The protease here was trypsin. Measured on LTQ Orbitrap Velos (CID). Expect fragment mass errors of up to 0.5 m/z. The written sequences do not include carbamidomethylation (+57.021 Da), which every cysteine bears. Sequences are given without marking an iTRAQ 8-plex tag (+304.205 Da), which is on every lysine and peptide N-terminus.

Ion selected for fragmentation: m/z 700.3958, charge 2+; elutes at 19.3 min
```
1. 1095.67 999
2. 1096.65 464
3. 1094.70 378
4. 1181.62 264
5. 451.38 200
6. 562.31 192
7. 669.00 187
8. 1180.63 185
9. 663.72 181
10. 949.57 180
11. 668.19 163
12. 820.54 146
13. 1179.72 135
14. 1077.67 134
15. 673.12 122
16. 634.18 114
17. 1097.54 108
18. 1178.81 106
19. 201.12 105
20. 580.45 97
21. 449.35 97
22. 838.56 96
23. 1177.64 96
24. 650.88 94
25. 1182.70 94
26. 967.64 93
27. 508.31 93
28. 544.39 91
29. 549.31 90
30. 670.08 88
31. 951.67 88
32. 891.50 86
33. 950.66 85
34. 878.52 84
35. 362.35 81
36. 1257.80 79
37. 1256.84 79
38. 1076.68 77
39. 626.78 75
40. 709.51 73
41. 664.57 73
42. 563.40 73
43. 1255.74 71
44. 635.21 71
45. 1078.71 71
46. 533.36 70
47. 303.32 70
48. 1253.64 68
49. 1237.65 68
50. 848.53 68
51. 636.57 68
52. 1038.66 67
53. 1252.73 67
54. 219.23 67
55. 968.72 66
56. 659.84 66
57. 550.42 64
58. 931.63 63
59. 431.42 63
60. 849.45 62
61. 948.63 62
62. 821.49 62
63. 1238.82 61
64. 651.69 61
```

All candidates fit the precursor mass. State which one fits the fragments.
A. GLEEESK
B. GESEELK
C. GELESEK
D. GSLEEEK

D: GSLEEEK. The b and y ion matches total 4 for A, 4 for B, 6 for C and 11 for D.

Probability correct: 0.99
Assigned peaks: 362.35 b1, 431.42 b2-H2O, 449.35 b2, 451.38 y1, 544.39 b3-H2O, 562.31 b3, 580.45 y2, 709.51 y3, 820.54 b5, 838.56 y4, 931.63 b6-H2O, 949.57 b6, 950.66 b6 isotope, 951.67 y5, 1038.66 y6